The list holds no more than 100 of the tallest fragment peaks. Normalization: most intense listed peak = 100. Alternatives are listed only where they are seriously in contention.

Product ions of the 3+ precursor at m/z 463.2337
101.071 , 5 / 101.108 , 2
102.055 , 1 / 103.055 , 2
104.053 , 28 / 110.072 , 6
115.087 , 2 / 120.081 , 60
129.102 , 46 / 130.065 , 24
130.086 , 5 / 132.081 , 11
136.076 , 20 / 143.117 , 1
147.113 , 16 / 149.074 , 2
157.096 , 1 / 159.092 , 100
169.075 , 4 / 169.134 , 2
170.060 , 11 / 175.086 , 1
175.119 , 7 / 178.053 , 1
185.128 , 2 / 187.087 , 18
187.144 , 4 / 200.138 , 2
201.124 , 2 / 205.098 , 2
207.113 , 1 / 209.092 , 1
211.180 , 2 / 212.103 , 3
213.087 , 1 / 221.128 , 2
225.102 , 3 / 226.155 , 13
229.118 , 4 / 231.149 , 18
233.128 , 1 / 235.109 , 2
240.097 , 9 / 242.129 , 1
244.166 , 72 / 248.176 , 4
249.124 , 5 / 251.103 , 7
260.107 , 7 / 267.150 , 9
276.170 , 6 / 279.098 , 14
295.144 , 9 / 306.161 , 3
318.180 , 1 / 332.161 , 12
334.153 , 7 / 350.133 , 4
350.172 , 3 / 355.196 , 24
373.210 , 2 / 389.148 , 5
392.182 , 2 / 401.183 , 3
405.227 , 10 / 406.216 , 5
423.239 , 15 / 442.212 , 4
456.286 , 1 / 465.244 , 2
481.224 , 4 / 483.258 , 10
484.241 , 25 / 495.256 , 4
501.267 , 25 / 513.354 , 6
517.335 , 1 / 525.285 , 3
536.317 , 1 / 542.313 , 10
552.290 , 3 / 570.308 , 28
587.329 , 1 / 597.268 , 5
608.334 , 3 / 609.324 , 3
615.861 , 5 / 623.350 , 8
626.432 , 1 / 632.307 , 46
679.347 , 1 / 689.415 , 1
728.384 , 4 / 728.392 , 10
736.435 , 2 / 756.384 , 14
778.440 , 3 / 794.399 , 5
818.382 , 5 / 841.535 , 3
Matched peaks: 101.071 is Imm-Q, 101.108 is a1+, 102.055 is Imm-E, 104.053 is Imm-M, 120.081 is Imm-F, 129.102 is y1-H2O+, 130.086 is y1-NH3+, 147.113 is y1+, 159.092 is Imm-W, 226.155 is y2-H2O+, 242.129 is y4-H2O++, 244.166 is y2+, 248.176 is a2+, 260.107 is internal MQ, 267.150 is internal FF-CO, 276.170 is b2+, 295.144 is internal FF, 306.161 is internal FW-CO, 334.153 is internal FW, 355.196 is y3-H2O+, 373.210 is y3+, 389.148 is internal MQE, 401.183 is y6-NH3++, 405.227 is b3-H2O+, 406.216 is b3-NH3+, 423.239 is b3+, 442.212 is internal FFF, 481.224 is internal FFW, 483.258 is y4-H2O+, 484.241 is y4-NH3+, 501.267 is y4+, 542.313 is a4+, 570.308 is b4+, 632.307 is y5+, 728.392 is a5+, 756.384 is b5+, 818.382 is y6+
Hits:
1) KFFFWMQEPK, probability 99%
Error: -0.1 ppm
Matched intensity: 69%
Species: Nematostella vectensis
Residues the ladder does not order: K1-F2

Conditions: Sample source (organism): Nematostella vectensis. The sample was digested using trypsin. Which instrument? Q Exactive. Note that fragments of known charge are reported as if singly charged.